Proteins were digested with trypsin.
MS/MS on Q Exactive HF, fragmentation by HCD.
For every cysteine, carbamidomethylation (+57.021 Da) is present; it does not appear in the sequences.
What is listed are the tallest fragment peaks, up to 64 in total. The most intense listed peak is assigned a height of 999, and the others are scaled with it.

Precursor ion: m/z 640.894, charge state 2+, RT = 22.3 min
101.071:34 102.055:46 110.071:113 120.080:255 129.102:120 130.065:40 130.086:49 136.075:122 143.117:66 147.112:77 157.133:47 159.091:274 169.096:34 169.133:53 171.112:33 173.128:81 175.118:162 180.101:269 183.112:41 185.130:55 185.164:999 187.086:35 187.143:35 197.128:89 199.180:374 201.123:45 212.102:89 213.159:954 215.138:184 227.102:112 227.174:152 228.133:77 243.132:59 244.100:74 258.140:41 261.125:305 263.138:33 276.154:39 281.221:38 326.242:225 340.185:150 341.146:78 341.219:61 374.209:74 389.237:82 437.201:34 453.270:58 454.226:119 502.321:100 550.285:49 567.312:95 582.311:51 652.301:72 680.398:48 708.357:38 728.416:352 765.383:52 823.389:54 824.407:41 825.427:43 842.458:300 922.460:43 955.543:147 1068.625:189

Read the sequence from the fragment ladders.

Precursor m/z 640.894, charge 2+, neutral mass 1279.773 Da.

We read the y series from the C-terminus, starting from water plus a proton (19.018):
y1 147.112: +128.094 = K
y2 276.154: +129.042 = E
y3 389.237: +113.083 = L/I
y4 502.321: +113.084 = L/I
y6 728.416: +226.095 = a gap, perhaps E + P
y7 842.458: +114.042 = N
y8 955.543: +113.085 = L/I
y9 1068.625: +113.082 = L/I
From the last y ion to the whole peptide (MH+): 212.16 = a gap, perhaps L/I + V

b ions read from the N-terminal end; the starting point is a proton (1.007):
b2 213.159: +212.152 = a gap, perhaps L/I + V
b3 326.242: +113.083 = L/I

From these steps alone: (212.152 Da)LLN(226.095 Da)LLEK. L = Leu or Ile.

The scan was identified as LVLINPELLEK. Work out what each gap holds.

212.152 = LV (calculated 212.152)
226.095 = PE (calculated 226.095)
The whole peptide comes to 1279.775 Da, against 1279.773 measured.

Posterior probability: 99%
Fragment annotation: immonium E (102.055), y1-H2O (129.102), y1-NH3 (130.086), y1 (147.112), a2 (185.164), internal LI-CO (199.180), internal NP (212.102), b2 (213.159), internal EL-CO (215.138), internal PE (227.102), internal LI (227.174), internal IN (228.133), internal EL (243.132), y2 (276.154), b3 (326.242), internal PEL (340.185), internal NPE (341.146), internal LIN (341.219), y3 (389.237), internal PELL (453.270), internal INPE (454.226), y4 (502.321), internal PELLE (582.311), y6 (728.416), y7-NH3 (825.427), y7 (842.458), y8 (955.543), y9 (1068.625)